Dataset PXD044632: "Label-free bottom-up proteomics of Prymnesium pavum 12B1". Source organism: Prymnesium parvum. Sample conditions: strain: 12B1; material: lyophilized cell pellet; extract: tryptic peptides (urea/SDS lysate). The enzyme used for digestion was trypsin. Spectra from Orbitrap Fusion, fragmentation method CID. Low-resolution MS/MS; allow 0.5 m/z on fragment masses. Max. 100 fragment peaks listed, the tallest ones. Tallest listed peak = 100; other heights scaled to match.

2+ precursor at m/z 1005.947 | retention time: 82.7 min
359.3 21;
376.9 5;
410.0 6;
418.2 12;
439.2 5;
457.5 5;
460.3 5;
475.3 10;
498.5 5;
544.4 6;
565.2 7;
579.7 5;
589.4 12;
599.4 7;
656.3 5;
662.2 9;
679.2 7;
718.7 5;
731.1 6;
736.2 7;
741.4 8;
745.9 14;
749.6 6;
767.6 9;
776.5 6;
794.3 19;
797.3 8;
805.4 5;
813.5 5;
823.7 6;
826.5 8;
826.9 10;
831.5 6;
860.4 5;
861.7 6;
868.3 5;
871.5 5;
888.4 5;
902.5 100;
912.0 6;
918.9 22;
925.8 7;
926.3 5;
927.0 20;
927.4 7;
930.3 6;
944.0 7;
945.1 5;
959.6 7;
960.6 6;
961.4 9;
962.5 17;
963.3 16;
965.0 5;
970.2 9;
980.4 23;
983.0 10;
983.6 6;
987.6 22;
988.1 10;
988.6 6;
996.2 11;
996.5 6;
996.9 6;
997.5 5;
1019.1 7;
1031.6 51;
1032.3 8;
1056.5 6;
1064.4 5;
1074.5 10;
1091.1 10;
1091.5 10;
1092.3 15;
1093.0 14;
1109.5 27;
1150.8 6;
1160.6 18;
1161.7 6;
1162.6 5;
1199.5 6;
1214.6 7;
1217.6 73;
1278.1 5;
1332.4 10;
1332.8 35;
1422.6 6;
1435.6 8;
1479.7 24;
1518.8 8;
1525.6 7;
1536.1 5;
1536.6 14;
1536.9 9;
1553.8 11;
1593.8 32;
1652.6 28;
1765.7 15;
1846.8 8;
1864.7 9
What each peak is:
359.3  y3
589.4  y5
805.4  y7
902.5  y8
1031.6  y9
1160.6  y10
1217.6  y11
1332.8  y12
1479.7  y13
1536.9  y14
1593.8  y15
918.9  y17++
418.2  b4
475.3  b5
679.2  b7
794.3  b8
980.4  b10
1109.5  b11
1422.6  b14
1652.6  b16
1765.7  b17
1864.7  b18
1518.8  y14-H2O
662.2  b7-NH3
1092.3  b11-NH3
1536.6  b15-NH3
1846.8  b18-H2O
1525.6  a15
962.5  y18++ or b10-H2O
1161.7  y10 iso1
Candidate: SSNEGGFDGEEPSEMVIVK
Est. probability: 99%
Modified residues: none
Explained intensity: 55%
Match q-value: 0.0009
Protein match: Fibronectin type-III domain-containing protein (AB1Y20_011442, A0AB34ILV7)
Protein's organism: Prymnesium parvum
Precursor neutral mass: 2009.879 Da
Peptide ends: one end was not made by the enzyme